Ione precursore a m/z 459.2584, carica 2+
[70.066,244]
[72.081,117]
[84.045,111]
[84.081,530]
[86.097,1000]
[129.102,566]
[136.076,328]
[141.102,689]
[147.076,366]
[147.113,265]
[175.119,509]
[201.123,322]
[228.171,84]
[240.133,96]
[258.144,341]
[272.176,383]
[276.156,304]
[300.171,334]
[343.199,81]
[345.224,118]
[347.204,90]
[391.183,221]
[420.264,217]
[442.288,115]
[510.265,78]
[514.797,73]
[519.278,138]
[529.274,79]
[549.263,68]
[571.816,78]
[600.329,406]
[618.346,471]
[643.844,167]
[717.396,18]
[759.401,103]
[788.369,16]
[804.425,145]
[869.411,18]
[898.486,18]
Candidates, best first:
1. LWVKDEK	0.99
Mods: none; Elemental formula: C43H68N10O12; Theoretical neutral mass: 916.5018 Da; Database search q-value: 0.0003; Protein match: Kinesin-like protein KIF23 (Kif23, E9Q5G3); Protein positions: 645-651; Organism: Mus musculus; Stretches of unproven order: none
Explained peaks: 86.10 Imm-L/I; 129.10 y1-H2O; 84.08 Imm-K-NH3; 618.35 y5; 272.18 a2; 258.14 y2-H2O; 300.17 b2; 276.16 y2; 147.11 y1; 391.18 y3; 804.43 y6; 519.28 y4; 72.08 Imm-V; 84.05 Imm-E-H2O; 228.17 int VK; 343.20 int VKD; 529.27 int WVKD

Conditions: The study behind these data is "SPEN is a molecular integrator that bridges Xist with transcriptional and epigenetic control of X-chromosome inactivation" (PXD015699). Origin (species): Mus musculus. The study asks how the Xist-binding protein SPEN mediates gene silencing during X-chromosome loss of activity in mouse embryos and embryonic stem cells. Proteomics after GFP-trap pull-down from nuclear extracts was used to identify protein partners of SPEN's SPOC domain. Sample conditions: material: nuclear extract; extract: GFP-trap immunoprecipitate. Proteolysis: trypsin. Tandem mass spectra were obtained on Q Exactive HF-X by means of HCD fragmentation.